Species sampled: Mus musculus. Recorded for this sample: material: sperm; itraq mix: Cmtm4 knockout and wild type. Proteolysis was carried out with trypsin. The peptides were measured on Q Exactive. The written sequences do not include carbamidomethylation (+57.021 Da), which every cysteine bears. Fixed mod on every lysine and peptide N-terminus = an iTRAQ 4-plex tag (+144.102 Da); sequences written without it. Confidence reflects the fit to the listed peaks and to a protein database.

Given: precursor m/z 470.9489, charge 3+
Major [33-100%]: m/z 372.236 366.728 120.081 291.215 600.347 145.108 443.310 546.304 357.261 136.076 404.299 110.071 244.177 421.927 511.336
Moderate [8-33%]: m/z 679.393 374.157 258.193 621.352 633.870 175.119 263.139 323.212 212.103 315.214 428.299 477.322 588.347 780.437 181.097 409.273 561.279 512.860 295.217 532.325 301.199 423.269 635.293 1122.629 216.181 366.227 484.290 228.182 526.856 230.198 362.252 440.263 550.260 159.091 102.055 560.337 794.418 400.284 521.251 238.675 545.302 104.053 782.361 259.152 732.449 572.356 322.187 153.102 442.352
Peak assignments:
mz,ion
120.081,immonium F
145.108,whole tag
263.139,y2
366.728,b4^2
440.263,b5^2
532.325,y4
679.393,y5
732.449,b4
794.418,y6
Suggested sequence: SKLDFLRPF (prob. 60%)
Measured neutral mass: 1409.825 Da